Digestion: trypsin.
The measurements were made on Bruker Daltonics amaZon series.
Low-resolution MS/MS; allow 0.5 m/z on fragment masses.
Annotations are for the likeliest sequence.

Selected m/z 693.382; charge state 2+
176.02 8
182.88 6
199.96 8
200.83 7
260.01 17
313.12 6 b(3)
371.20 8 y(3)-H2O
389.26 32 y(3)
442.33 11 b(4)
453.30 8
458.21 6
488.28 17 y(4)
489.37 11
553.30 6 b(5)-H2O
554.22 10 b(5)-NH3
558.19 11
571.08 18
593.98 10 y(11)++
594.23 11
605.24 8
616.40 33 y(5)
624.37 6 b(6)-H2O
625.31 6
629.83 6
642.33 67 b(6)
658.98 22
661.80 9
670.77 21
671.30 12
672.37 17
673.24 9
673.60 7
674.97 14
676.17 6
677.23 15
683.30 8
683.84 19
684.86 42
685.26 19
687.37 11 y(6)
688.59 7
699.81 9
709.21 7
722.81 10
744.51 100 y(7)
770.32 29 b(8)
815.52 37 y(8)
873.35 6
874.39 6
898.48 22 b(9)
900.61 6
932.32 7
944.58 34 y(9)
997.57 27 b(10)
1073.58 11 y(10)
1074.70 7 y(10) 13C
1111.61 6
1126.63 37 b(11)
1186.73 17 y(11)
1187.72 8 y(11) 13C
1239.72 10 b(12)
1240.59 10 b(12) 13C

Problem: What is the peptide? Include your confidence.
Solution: AQLEEAGAQVELK (prob. 0.99)

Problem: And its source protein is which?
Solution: Large ribosomal subunit protein bL12 (rplL, A0A5K7ZZ21, Desulfosarcina ovata), residues 117 to 129 (shared; other genes: 1).

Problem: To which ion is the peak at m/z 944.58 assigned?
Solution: m/z 944.58 is assigned as y(9), that is, the last 9 residues (EAGAQVELK), charge 1+.

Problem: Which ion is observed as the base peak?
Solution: Peak at m/z 744.51, assigned y(7): the last 7 residues (GAQVELK), charge 1+.